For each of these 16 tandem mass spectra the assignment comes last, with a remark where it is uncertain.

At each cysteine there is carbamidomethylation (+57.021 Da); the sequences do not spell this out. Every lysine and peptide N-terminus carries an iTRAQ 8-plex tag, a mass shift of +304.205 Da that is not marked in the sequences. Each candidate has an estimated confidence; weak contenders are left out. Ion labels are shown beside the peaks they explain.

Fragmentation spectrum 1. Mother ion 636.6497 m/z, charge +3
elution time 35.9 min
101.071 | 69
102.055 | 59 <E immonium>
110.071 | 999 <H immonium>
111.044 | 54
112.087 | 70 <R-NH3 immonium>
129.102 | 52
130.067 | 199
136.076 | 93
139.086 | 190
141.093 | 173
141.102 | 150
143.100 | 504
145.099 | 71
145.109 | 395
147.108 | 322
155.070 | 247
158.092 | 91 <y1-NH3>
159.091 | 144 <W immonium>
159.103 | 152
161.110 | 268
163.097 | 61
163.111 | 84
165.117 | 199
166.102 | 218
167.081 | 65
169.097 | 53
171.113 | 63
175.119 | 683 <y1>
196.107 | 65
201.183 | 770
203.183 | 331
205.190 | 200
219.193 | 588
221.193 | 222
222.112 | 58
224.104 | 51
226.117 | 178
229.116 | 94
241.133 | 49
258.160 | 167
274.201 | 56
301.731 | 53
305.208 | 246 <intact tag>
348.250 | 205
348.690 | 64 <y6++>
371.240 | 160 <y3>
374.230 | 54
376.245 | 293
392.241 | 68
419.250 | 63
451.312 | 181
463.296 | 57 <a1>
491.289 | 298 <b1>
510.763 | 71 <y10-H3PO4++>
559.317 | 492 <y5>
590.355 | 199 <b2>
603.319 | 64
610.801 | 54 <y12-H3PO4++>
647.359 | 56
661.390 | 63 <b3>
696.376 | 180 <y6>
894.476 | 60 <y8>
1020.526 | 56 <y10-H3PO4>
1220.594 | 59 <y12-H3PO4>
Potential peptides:
- WVAEGS(ph)PTHSTPVR: 0.98
Modifications: phosphorylation on S6
Error: +1.4 ppm
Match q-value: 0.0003
Stretches of unproven order: E4-S6, P7-T8, S10-T11, P12-V13

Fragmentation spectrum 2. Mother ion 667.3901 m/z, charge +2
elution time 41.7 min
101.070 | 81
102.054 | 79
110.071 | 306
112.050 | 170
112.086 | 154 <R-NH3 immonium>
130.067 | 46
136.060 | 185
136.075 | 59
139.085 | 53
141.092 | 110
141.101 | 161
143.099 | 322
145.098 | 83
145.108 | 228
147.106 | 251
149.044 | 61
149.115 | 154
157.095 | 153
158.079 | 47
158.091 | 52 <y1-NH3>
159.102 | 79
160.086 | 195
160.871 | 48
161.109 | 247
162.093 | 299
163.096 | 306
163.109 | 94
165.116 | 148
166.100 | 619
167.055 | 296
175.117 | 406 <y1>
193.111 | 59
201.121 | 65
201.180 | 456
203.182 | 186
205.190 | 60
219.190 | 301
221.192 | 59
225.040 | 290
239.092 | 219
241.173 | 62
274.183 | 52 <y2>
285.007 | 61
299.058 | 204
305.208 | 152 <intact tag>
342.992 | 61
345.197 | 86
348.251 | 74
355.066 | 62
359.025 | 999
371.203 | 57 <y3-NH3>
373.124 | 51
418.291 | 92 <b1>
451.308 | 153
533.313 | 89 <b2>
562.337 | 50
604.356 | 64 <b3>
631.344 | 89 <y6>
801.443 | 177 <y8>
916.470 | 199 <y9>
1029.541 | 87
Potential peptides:
- IDAVSVGNVR: 0.90
Modifications: only the fixed ones
Error: -0.9 ppm
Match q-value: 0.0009
Stretches of unproven order: S5-N8

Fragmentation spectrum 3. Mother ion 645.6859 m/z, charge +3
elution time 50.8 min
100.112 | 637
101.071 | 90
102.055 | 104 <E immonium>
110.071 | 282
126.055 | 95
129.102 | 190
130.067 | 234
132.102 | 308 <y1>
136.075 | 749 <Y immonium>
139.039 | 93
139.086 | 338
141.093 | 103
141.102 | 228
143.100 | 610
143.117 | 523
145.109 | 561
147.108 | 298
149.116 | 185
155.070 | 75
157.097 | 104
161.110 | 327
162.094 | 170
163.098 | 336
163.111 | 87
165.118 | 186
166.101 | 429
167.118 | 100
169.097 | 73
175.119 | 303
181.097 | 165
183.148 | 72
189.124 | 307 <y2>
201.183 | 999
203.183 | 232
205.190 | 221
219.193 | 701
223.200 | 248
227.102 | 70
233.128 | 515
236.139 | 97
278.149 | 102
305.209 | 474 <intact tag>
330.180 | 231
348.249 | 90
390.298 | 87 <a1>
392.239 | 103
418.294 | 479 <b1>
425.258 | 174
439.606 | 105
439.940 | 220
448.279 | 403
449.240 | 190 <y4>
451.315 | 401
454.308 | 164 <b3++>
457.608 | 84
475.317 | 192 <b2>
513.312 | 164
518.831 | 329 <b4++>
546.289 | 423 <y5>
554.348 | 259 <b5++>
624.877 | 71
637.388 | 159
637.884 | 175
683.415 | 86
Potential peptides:
- IGKEATT(ph)PPYGI: 0.75
- IGKEAT(ph)TPPYGI: 0.20
These differ only in where the modification sits.

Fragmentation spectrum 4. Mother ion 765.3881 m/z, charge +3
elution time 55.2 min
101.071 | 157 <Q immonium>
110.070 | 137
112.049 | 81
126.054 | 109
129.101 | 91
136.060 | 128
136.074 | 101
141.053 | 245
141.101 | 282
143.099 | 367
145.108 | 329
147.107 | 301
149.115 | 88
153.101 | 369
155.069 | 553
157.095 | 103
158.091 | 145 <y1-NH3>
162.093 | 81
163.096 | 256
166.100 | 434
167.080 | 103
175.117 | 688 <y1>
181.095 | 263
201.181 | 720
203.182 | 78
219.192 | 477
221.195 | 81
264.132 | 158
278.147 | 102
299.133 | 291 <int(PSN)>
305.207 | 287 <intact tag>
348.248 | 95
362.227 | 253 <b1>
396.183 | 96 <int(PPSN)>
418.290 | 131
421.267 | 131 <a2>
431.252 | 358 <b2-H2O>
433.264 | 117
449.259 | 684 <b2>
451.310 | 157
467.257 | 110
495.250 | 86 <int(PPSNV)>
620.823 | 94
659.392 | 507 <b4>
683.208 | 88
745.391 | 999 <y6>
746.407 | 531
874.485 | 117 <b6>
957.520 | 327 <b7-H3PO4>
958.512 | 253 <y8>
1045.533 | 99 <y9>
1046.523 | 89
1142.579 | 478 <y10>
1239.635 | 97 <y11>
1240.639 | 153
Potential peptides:
- GSPLSQT(ph)PPSNVPSCLLR: 0.75
- GSPLS(ph)QTPPSNVPSCLLR: 0.20
These differ only in where the modification sits.

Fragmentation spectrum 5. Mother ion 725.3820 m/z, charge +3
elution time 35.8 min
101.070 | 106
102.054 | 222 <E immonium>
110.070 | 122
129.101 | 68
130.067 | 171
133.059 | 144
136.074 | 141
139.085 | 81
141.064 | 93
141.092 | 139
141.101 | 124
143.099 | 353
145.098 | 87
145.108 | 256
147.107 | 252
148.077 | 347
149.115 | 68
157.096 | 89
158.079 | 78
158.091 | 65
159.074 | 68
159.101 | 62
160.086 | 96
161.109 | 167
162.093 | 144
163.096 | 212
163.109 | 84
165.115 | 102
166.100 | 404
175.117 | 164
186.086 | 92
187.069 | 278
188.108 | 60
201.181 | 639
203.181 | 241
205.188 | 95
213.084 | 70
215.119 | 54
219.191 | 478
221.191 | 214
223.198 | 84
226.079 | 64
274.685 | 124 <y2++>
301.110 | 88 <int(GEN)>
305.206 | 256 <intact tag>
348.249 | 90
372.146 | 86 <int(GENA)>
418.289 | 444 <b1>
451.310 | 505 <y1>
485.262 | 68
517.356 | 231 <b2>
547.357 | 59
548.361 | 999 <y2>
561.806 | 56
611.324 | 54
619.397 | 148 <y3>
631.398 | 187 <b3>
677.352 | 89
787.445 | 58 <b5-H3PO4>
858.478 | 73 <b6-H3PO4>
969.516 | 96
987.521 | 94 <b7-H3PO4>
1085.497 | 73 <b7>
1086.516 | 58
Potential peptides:
- IVNS(ph)SAEVGENAAPK: 0.60
- IVNSS(ph)AEVGENAAPK: 0.40
These differ only in where the modification sits.

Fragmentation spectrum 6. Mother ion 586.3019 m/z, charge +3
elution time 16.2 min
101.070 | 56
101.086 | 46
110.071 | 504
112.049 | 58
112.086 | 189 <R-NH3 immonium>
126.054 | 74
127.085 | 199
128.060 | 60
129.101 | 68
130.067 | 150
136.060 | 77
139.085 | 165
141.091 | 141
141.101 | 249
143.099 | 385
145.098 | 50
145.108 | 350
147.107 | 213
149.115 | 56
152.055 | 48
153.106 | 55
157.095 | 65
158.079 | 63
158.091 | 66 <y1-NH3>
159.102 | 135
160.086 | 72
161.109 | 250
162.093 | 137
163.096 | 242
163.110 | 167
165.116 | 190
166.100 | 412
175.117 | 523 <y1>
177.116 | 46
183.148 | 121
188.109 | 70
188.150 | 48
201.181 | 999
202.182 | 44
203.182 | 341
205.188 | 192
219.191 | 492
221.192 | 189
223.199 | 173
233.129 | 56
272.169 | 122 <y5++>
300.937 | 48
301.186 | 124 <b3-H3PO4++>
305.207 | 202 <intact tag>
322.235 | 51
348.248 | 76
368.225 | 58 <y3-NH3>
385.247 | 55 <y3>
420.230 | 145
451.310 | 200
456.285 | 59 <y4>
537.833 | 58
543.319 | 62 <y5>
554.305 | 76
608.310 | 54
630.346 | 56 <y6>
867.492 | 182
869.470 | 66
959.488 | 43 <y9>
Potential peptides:
- RAS(ph)VTNNSSAPIR: 0.85
Modifications: phosphorylation on S3
Error: -5.5 ppm
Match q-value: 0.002
Stretches of unproven order: R1-V4, T5-N7, P11-I12

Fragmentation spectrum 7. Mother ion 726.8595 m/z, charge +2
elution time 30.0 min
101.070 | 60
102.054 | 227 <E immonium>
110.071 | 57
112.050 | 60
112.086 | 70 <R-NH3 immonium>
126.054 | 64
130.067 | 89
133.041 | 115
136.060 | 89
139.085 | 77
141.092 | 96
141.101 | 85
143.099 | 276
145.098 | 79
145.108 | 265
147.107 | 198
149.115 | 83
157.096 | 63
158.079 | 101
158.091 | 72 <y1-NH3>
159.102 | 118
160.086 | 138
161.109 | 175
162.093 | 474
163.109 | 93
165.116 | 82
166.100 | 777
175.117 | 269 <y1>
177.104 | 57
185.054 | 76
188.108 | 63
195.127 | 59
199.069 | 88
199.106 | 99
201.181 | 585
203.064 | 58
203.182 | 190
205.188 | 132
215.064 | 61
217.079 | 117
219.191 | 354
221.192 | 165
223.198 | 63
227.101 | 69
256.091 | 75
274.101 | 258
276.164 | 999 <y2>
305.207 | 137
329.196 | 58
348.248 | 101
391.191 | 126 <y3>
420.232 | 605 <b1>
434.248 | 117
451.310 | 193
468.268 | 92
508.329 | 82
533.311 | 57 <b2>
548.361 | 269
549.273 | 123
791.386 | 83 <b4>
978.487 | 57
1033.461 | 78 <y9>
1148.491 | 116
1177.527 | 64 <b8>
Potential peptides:
- DLEEVGDDTR: 0.90
Modifications: only the fixed ones
Error: -0.2 ppm
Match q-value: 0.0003
Stretches of unproven order: V5-D7

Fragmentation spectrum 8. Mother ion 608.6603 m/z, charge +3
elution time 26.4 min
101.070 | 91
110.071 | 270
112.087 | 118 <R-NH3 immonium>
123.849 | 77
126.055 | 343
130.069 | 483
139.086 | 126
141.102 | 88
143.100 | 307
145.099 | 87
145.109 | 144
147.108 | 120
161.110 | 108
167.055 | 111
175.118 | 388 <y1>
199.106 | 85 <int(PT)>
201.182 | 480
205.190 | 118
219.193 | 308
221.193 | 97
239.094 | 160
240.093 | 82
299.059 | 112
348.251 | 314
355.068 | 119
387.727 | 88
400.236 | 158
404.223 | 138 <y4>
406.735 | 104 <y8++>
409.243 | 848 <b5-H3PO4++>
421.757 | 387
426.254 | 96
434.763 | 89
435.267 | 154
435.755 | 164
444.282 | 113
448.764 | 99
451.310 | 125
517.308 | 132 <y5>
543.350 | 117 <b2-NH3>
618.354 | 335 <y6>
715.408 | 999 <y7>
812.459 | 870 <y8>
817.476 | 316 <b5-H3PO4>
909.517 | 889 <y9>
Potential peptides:
- RVSTS(ph)PPPTIAASR: 0.80
- RVST(ph)SPPPTIAASR: 0.10
- RVS(ph)TSPPPTIAASR: 0.05
These differ only in where the modification sits.

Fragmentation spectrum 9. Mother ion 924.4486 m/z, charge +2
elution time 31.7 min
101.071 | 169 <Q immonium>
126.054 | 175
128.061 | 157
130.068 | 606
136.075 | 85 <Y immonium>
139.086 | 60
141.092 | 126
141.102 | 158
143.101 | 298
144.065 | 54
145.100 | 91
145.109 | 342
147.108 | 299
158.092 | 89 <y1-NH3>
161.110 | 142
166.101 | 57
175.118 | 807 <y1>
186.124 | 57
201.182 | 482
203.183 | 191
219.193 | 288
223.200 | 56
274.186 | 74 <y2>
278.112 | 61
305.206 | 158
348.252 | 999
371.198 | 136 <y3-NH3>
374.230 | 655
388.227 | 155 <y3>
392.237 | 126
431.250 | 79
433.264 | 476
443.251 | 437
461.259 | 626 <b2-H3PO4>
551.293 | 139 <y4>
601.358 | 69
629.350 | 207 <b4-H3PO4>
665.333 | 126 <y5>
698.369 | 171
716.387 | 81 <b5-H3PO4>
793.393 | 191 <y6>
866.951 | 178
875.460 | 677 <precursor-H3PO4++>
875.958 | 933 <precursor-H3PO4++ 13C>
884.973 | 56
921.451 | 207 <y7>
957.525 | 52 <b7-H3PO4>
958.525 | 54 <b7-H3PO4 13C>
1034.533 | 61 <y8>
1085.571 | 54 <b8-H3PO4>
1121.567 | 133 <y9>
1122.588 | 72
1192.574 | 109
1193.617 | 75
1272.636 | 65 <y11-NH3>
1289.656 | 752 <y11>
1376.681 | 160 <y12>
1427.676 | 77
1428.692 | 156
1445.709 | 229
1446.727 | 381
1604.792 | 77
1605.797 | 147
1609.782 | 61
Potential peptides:
- S(ph)SPASLQQNYNVR: 0.70
- SS(ph)PASLQQNYNVR: 0.30
These differ only in where the modification sits.

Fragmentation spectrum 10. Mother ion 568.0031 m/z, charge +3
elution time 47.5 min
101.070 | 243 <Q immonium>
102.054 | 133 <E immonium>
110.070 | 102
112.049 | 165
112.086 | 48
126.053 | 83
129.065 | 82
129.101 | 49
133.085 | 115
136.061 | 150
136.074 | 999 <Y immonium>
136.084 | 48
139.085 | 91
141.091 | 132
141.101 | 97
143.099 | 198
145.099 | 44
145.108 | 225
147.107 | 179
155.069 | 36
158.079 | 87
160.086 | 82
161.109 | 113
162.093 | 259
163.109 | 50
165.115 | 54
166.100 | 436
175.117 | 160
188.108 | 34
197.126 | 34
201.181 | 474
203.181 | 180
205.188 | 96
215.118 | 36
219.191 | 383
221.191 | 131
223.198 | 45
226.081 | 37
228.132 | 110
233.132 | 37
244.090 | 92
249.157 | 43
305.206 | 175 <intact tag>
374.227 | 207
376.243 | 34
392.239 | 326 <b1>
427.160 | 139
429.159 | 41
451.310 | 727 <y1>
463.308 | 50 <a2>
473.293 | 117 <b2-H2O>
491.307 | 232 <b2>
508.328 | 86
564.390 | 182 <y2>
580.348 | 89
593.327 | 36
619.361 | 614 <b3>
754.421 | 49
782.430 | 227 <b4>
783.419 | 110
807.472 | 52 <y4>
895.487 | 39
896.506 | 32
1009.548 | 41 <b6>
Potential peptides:
- SVQYLNEIK: 0.99
Modifications: only the fixed ones
Error: -2.8 ppm
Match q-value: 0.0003
Stretches of unproven order: none

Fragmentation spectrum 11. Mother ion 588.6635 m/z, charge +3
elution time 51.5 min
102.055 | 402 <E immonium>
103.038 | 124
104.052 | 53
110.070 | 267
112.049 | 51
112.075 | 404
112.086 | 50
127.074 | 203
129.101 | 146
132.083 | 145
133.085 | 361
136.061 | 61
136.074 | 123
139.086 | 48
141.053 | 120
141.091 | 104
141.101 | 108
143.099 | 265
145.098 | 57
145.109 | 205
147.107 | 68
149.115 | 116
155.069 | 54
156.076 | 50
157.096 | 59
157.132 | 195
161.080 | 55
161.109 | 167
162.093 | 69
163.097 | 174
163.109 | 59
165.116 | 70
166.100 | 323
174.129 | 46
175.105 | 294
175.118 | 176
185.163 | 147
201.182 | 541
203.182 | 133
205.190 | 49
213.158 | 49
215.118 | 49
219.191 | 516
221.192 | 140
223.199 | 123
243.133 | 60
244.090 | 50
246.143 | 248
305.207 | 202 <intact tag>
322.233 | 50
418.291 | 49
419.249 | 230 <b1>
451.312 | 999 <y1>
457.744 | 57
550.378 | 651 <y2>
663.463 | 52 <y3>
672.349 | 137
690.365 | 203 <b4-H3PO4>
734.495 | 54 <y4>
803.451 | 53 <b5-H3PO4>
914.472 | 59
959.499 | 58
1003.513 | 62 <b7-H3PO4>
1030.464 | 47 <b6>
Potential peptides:
- NTS(ph)TLEAIVK: 0.50
- NT(ph)STLEAIVK: 0.30
- NTST(ph)LEAIVK: 0.20
These differ only in where the modification sits.

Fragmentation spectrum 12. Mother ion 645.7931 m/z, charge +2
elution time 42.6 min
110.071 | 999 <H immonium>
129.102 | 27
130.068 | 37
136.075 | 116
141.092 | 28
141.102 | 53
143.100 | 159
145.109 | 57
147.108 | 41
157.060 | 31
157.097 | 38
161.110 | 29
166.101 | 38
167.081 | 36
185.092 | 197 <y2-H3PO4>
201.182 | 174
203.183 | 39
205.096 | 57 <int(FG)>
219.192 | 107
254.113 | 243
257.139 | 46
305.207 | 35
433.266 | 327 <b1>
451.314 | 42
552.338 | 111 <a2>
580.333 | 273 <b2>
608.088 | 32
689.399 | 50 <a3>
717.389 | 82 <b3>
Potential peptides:
- QFHFGSS(ph)P: 0.75
- QFHFGS(ph)SP: 0.15
These differ only in where the modification sits.

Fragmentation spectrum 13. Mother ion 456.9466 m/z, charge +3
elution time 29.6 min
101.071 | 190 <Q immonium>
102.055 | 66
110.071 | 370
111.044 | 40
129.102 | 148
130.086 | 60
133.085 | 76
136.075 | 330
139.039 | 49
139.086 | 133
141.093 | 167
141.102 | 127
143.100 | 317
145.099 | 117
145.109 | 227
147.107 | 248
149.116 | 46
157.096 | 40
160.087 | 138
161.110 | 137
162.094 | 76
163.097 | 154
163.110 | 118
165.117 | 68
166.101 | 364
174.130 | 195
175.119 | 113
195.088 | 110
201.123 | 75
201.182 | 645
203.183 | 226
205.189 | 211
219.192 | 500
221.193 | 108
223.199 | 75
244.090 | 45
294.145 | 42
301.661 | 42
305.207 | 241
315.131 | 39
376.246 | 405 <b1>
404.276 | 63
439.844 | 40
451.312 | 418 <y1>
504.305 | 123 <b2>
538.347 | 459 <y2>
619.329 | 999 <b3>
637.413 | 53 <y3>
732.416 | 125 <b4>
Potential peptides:
- AQDLVSK: 0.99
Modifications: only the fixed ones
Error: -4.0 ppm
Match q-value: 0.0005
Stretches of unproven order: none

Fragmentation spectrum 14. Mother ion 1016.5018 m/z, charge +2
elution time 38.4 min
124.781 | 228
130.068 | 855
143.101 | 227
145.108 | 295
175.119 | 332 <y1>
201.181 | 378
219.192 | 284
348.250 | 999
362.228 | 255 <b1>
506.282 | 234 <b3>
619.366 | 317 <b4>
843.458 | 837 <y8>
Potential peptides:
- GSGLATSSGS(ph)PSISGLNR: 0.70
- GSGLATSS(ph)GSPSISGLNR: 0.10
- GSGLATS(ph)SGSPSISGLNR: 0.05
- GSGLAT(ph)SSGSPSISGLNR: 0.05
These differ only in where the modification sits.

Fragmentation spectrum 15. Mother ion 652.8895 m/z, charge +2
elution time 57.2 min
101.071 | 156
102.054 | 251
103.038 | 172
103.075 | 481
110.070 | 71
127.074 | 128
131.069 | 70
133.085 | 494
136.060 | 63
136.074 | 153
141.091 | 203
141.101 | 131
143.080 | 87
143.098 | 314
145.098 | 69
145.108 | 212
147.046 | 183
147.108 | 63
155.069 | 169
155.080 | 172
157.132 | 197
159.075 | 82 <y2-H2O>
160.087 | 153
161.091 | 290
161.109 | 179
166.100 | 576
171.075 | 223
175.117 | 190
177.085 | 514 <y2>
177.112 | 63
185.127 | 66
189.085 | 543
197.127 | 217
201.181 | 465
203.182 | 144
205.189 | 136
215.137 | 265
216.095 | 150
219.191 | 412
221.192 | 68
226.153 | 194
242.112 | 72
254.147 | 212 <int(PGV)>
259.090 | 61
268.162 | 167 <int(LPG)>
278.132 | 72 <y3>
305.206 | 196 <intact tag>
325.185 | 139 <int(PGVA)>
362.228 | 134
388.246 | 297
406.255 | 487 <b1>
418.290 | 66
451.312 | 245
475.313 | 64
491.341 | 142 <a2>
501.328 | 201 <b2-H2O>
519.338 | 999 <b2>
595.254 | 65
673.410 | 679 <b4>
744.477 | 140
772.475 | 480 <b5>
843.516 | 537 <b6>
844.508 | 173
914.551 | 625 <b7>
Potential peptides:
- TLPGVAALTSA: 0.99
Modifications: only the fixed ones
Error: -0.7 ppm
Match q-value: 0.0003
Stretches of unproven order: P3-G4, S10-A11

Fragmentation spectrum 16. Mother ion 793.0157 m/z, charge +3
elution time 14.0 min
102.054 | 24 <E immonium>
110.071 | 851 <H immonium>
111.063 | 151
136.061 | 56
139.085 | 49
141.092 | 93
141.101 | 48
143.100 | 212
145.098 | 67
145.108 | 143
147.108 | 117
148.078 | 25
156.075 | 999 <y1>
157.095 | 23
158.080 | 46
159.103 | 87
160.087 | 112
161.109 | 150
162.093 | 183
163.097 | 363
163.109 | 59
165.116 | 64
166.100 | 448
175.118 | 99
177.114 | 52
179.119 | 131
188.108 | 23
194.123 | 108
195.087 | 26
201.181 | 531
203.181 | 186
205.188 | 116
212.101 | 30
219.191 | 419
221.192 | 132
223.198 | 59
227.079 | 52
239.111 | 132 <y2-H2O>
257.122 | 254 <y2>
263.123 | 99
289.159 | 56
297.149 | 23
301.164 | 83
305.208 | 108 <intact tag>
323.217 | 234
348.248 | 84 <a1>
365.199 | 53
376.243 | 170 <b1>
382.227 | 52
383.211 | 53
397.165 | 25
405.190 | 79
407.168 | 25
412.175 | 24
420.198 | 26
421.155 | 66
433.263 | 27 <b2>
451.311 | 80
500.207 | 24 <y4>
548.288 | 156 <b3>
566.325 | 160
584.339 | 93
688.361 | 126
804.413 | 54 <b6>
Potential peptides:
- AGDAANKDEDS(ph)DNETH: 0.90
Modifications: phosphorylation on S11
Error: -3.2 ppm
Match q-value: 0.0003
Stretches of unproven order: A4-N6, K7-D12, N13-E14

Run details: The sample analysed here came from Drosophila melanogaster. The study asks how Wolbachia (wMel) infection changes the phosphoproteome of the male reproductive system of Drosophila melanogaster, in relation to spermatogenesis. Male reproductive systems from Wolbachia-infected flies and uninfected (Wolbachia-free) flies were compared in three biological replicates each using iTRAQ labelling and phosphopeptide enrichment. Male reproductive systems (testis, accessory gland, ejaculatory duct and bulb) dissected; proteins extracted, digested, iTRAQ-labelled, phosphopeptides enriched with TiO2; LC-MS/MS on Q Exactive HF. Recorded for this sample: material: male reproductive system (testis, accessory gland, ejaculatory duct, ejaculatory bulb); extract: TiO2 phosphopeptide enrichment; mixed conditions: Wolbachia wMel-infected and uninfected males, 3 replicates each. Protease for the digest: trypsin. Fragmentation: HCD; instrument: Q Exactive HF.